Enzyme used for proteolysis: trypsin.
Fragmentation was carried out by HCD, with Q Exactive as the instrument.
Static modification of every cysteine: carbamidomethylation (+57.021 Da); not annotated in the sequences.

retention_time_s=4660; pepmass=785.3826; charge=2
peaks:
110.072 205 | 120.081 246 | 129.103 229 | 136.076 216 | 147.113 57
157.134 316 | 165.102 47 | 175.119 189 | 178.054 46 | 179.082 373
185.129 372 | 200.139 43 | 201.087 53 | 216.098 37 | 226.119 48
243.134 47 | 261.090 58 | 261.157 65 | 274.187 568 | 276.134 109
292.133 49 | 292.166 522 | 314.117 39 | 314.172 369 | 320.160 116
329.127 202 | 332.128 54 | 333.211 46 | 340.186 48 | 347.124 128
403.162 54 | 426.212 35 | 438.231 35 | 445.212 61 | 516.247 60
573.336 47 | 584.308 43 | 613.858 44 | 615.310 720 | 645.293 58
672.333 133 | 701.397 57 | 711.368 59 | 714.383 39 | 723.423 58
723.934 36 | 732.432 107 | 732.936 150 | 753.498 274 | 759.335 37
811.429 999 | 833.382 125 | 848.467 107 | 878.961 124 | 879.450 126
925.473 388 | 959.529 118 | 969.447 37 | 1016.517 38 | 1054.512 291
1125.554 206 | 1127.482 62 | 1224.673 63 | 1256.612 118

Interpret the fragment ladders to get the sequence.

The precursor is at m/z 785.3826, its charge is 2+, and its neutral mass is 1568.751 Da.

y series from the C-terminal end, starting value H2O + H+ (19.018):
y1 175.119: +156.101 = R
y2 274.187: +99.068 = V
y ion 615.310: +341.123 = an unread stretch
y ion 714.383: +99.073 = V
y ion 811.429: +97.046 = P
y ion 925.473: +114.044 = N
y ion 1054.512: +129.039 = E
y ion 1125.554: +71.042 = A
Difference between MH+ and the last y ion: 444.20 = an unread stretch

b series, N-terminal residue first, counted from a proton (1.007):
b2 185.129: +184.122 = a gap that may be A + L/I (this step gives no order)
b3 314.172: +129.043 = E
b4 445.212: +131.040 = M
b5 516.247: +71.035 = A
b6 645.293: +129.046 = E
b7 759.335: +114.042 = N

Combined: [184.122]EMAENPV[341.123]VR. These steps give only the mass of each gap.

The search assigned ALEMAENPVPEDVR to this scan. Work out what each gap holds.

AL weighs 184.121, for the gap of 184.122.
PED weighs 341.122, for the gap of 341.123.
The whole peptide comes to 1568.750 Da, against 1568.751 measured.

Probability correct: 99%
Peak annotations:
175.119  y1
274.187  y2
615.310  y5
714.383  y6
811.429  y7
925.473  y8
1054.512  y9
1125.554  y10
185.129  b2
314.172  b3
445.212  b4
516.247  b5
645.293  b6
759.335  b7
157.134  a2
201.087  internal AE
243.134  internal LE
261.090  internal EM
314.117  internal EMA-H2O
332.128  internal EMA